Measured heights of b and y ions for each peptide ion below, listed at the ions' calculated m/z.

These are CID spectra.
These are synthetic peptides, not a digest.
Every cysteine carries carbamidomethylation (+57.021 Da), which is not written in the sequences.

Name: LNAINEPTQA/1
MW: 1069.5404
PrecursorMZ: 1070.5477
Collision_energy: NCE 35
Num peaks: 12
319.1612 1 y3
412.2554 2 b4
416.2140 70 y4
545.2566 13 y5
655.3409 54 b6
659.2995 38 y6
752.3937 2 b7
772.3835 7 y7
843.4207 29 y8
853.4414 14 b8
957.4636 5 y9
981.5000 100 b9

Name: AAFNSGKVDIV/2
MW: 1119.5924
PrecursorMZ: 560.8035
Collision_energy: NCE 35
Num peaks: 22
231.1703 5 y2
287.1840 1 y5²⁺
290.1499 3 b3
346.1973 2 y3
388.2085 3 b8²⁺
404.1928 5 b4
416.2322 3 y8²⁺
445.2657 21 y4
489.7664 24 y9²⁺
491.2249 9 b5
502.2640 100 b10²⁺
525.2849 4 y10²⁺
548.2463 5 b6
573.3607 2 y5
630.3821 9 y6
676.3413 8 b7
717.4141 11 y7
775.4097 8 b8
831.4570 9 y8
890.4366 37 b9
978.5255 3 y9
1003.5208 29 b10

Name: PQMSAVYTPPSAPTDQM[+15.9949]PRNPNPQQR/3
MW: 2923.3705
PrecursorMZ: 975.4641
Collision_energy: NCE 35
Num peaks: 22
357.1591 3 b3
444.1911 1 b4
515.2283 3 b5
553.7943 2 y9²⁺
614.2966 8 b6
691.3413 10 y11²⁺
739.3846 1 y6
777.3600 6 b7
847.9050 6 y14²⁺
878.4077 13 b8
926.9396 6 y16²⁺
1023.9923 100 y18²⁺
1074.5162 34 y19²⁺
1156.0479 51 y20²⁺
1199.0518 3 b22²⁺
1205.5820 23 y21²⁺
1241.1006 7 y22²⁺
1253.6168 1 y10
1284.6166 11 y23²⁺
1350.1368 19 y24²⁺
1381.6753 4 y11
1543.7097 2 b15

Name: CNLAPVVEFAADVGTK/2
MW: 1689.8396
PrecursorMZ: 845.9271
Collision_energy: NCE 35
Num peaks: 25
275.0808 5 b2
305.1819 1 y3
388.1649 18 b3
404.2504 1 y4
459.2020 19 b4
519.2773 2 y5
590.3144 3 y6
616.8297 2 y12²⁺
652.3483 1 y13²⁺
655.3232 1 b6
661.3515 3 y7
754.3916 3 b7
808.4199 5 y8
883.4342 2 b8
937.4625 9 y9
1030.5027 2 b9
1036.5310 7 y10
1101.5398 2 b10
1135.5994 1 y11
1172.5769 2 b11
1232.6521 100 y12
1287.6038 2 b12
1303.6892 16 y13
1386.6722 2 b13
1416.7733 4 y14

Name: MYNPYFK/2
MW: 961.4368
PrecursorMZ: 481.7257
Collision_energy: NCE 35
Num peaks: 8
294.1812 3 y2
295.1111 27 b2
409.1540 15 b3
554.2973 38 y4
668.3402 100 y5
669.2701 29 b5
816.3385 3 b6
831.4036 40 y6